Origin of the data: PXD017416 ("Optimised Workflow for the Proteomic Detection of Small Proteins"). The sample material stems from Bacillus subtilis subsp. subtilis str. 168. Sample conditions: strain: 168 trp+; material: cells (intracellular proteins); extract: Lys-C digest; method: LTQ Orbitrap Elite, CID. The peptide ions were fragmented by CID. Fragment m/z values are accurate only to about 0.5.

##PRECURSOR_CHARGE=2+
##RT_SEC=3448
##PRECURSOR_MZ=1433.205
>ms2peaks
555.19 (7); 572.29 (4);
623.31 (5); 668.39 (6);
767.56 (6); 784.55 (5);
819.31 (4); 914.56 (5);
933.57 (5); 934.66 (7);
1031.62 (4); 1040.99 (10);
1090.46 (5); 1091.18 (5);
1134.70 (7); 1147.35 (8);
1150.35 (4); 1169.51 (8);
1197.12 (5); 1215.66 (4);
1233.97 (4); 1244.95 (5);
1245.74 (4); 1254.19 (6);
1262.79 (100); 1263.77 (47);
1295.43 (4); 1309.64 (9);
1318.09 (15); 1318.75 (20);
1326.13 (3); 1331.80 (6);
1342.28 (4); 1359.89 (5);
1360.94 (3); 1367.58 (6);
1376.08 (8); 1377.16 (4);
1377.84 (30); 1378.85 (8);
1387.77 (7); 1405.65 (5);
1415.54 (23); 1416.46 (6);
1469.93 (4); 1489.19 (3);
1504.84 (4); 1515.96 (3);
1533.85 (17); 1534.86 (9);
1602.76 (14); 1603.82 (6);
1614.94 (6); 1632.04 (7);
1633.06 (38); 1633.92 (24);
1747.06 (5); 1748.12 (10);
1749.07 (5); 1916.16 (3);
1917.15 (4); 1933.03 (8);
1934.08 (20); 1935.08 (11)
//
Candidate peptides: {"NDENVLVFGEDVGVN[Deamidated]GGVFRATEGLQK as its M+1 isotope": "fairly confident"}
Modifications: deamidation on N15; Molecular formula: C124H194N34O44; Calculated monoisotopic mass: 2863.3988 Da; Explained intensity: 67%; Cleavages seen: 9 of 26; Organism: Bacillus subtilis; Measured neutral mass: 2864.395 Da (M+1 peak); Residues whose order the peaks leave open: N1-D2, E3-V5, L6-V7, G9-E10, G13-V14, G16-K27
Annotated peaks: b5-NH3 555.19, b5 572.29, b6-NH3 668.39, b7 784.55, b8-NH3 914.56, y9-H2O 1031.62, y20++ 1040.99, y22++ 1147.35, b11-NH3 1215.66, y12 1262.79, y12 isotope 1263.77, y25++ 1318.09, b12 1331.80, y13 1377.84, y13 isotope 1378.85, b14-H2O 1469.93, y15-H2O 1515.96, y15 1533.85, y15 isotope 1534.86, b15 1602.76, b15 isotope 1603.82, y16-H2O 1614.94, y16 1633.06, y16 isotope 1633.92, y17 1748.12, y17 isotope 1749.07, y19-H2O 1916.16, y19-H2O isotope 1917.15, y19 1934.08, y19 isotope 1935.08